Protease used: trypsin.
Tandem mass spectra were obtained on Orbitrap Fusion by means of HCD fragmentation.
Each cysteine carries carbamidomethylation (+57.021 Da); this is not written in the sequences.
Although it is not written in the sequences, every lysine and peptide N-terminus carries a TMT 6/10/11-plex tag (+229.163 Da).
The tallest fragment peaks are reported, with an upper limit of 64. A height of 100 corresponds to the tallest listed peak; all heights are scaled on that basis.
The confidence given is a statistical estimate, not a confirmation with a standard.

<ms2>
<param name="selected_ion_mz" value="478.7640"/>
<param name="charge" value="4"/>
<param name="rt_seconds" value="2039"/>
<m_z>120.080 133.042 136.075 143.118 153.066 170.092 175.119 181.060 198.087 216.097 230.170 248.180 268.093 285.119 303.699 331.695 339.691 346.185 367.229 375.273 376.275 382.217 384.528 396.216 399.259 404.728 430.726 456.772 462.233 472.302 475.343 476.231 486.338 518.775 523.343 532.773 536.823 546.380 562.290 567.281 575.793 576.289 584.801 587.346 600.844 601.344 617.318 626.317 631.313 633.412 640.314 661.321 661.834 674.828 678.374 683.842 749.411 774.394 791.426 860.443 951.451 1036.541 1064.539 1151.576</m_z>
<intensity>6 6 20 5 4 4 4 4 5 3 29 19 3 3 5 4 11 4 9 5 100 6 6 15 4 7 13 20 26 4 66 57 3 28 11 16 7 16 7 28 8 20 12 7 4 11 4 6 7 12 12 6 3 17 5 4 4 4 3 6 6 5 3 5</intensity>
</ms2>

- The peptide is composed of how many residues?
  12 amino acid residues.

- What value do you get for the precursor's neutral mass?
  The m/z less the proton mass (1.00728), all multiplied by 4, is 1911.027 Da.

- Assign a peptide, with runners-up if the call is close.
  RFEECISQSAVK
Confidence in the match: 99%

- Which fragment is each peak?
  376.275: y1
475.343: y2
546.380: y3
633.412: y4
331.695: b3++
791.426: b4
396.216: b4++
951.451: b5
476.231: b5++
1064.539: b6
532.773: b6++
1151.576: b7
576.289: b7++
640.314: b8++
617.318: y9-NH3++
774.394: b4-NH3
567.281: b7-H2O++
631.313: b8-H2O++
674.828: b9-H2O++
1036.541: a6
198.087: int. SQ-H2O
216.097: int. SQ
120.080: imm. F
133.042: imm. C(cam)
230.170: cleaved tag

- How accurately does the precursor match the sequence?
  Taking 478.7645 as the calculated m/z, the error equals -1.1 ppm.

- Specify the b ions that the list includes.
  b3, b4, b5, b6, b7 and b8.